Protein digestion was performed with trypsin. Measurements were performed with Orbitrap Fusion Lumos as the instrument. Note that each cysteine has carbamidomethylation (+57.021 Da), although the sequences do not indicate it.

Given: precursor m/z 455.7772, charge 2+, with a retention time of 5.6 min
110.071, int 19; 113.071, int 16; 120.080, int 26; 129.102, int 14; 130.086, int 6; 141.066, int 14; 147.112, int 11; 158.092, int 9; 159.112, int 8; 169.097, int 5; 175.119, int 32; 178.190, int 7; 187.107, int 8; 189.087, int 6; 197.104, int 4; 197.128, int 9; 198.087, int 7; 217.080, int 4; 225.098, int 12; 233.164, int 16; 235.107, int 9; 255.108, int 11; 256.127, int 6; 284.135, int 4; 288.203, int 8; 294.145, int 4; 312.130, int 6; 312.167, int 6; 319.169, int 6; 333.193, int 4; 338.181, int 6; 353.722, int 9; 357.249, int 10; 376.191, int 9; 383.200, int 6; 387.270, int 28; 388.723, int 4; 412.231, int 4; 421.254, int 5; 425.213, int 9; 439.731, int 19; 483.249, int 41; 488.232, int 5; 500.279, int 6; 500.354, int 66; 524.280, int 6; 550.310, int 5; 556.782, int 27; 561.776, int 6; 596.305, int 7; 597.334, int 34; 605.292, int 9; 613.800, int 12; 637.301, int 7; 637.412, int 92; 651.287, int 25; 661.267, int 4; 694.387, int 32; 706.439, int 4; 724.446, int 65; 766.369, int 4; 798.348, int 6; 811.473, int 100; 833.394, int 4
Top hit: VSSHLVLR
Chance of being right: 99%
Close rivals: none
Modified residues: none
Elemental formula: C40H71N13O11
Calculated mass: 909.5396 Da
Precursor mass error: +0.3 ppm
Share of listed intensity explained: 52%
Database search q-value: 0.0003
Order taken from the database: none
Ions assigned:
| m/z | ion |
|---|---|
| 175.12 | y1 |
| 288.20 | y2 |
| 387.27 | y3 |
| 500.35 | y4 |
| 637.41 | y5 |
| 724.45 | y6 |
| 811.47 | y7 |
| 187.11 | b2 |
| 524.28 | b5 |
| 158.09 | y1-NH3 |
| 706.44 | y6-H2O |
| 353.72 | y6-H2O++ |
| 169.10 | b2-H2O |
| 256.13 | b3-H2O |
| 159.11 | a2 |
| 197.10 | internal SH-CO |
| 225.10 | internal SH |
| 312.13 | internal SSH |
| 338.18 | internal SHL |
| 425.21 | internal SSHL |
| 110.07 | H immonium |